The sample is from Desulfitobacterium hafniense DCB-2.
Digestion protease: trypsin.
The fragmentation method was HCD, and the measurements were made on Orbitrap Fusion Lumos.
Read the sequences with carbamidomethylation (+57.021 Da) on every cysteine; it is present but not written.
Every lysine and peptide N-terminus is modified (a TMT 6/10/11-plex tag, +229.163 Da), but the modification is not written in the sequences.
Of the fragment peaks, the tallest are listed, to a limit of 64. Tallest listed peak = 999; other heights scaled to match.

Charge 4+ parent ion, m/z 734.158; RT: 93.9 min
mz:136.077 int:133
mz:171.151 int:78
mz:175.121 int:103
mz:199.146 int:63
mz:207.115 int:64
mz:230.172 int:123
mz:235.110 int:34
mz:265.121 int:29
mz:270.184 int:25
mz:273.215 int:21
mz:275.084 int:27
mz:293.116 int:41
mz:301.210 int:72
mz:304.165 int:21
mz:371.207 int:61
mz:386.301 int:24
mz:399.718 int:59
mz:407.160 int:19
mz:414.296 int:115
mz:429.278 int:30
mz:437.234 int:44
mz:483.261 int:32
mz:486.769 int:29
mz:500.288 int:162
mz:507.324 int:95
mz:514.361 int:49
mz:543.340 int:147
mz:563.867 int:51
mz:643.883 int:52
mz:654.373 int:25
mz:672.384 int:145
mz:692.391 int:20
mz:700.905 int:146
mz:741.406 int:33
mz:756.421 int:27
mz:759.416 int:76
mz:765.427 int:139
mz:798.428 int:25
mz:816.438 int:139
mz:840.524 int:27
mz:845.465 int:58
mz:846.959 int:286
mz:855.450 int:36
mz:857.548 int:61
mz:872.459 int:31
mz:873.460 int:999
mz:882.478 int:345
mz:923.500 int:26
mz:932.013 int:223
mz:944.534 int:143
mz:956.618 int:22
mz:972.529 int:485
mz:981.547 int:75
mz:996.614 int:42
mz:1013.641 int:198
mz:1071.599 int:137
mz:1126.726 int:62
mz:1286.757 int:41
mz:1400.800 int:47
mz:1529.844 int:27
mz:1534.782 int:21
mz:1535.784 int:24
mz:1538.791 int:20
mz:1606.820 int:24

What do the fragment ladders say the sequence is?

A neutral mass of 2932.603 Da follows from the precursor at m/z 734.158 with charge 4+.

y ladder (C-terminus first), start = water + proton (19.018):
y1 175.121: +156.103 = R
y2 304.165: +129.044 = E
y4 500.288: +196.123 = a gap (could be P + V, in either order)
y5 857.548: +357.260 = K(+229.16)
y6 956.618: +99.070 = V
y7 1013.641: +57.023 = G
y8 1126.726: +113.085 = L/I
y9 1286.757: +160.031 = C(+57.02)
y10 1400.800: +114.043 = N
y11 1529.844: +129.044 = E
How far from the last y ion to MH+? 1403.77 = a stretch that the mass alone does not identify

Start at 1.007 (a proton) and follow the b series from the N-terminus:
b1 301.210: +300.203 = A with the terminal +229.16
b2 414.296: +113.086 = L/I
b3 543.340: +129.044 = E
b4 672.384: +129.044 = E
b5 759.416: +87.032 = S
b6 816.438: +57.022 = G
b7 873.460: +57.022 = G
b8 972.529: +99.069 = V
b9 1071.599: +99.070 = V

Joining the ladders at b 1071.599 and y 1529.844: 333.17 = a stretch that the mass alone does not identify

Reading, N- to C-terminus: ALEESGGVV<333.17>ENCLGVK<196.123>ER (unresolved stretches are given as masses). L stands for leucine or isoleucine, which have the same mass.

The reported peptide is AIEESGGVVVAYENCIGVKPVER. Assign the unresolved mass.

333.17 = VAY (calculated 333.169)
196.123 = PV (calculated 196.121)
Total: 2932.573 Da calculated, 2932.603 Da from the precursor.

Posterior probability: 99%
Assigned peaks: immonium Y = 136.077 | internal VV-28 = 171.151 | y1 = 175.121 | internal VV = 199.146 | internal AY-28 = 207.115 | cleaved tag = 230.172 | internal AY = 235.110 | internal YE-28 = 265.121 | internal VVA = 270.184 | a1 = 273.215 | internal NC = 275.084 | internal YE = 293.116 | b1 = 301.210 | y2 = 304.165 | a2 = 386.301 | internal YEN = 407.160 | b2 = 414.296 | y5^2+ = 429.278 | y4-17 = 483.261 | y4 = 500.288 | y7^2+ = 507.324 | internal GVK = 514.361 | b3 = 543.340 | y8^2+ = 563.867 | y9^2+ = 643.883 | b4-18 = 654.373 | b4 = 672.384 | y10-17^2+ = 692.391 | y10^2+ = 700.905 | b5-18 = 741.406 | y11-18^2+ = 756.421 | b5 = 759.416 | y11^2+ = 765.427 | b6-18 = 798.428 | b6 = 816.438 | y5-17 = 840.524 | a7 = 845.465 | y12^2+ = 846.959 | b7-18 = 855.450 | y5 = 857.548 | b7 = 873.460 | y13^2+ = 882.478 | y14-17^2+ = 923.500 | y14^2+ = 932.013 | a8 = 944.534 | y6 = 956.618 | b8 = 972.529 | y15^2+ = 981.547 | y7-17 = 996.614 | y7 = 1013.641 | b9 = 1071.599 | y8 = 1126.726 | y9 = 1286.757 | y10 = 1400.800 | y11 = 1529.844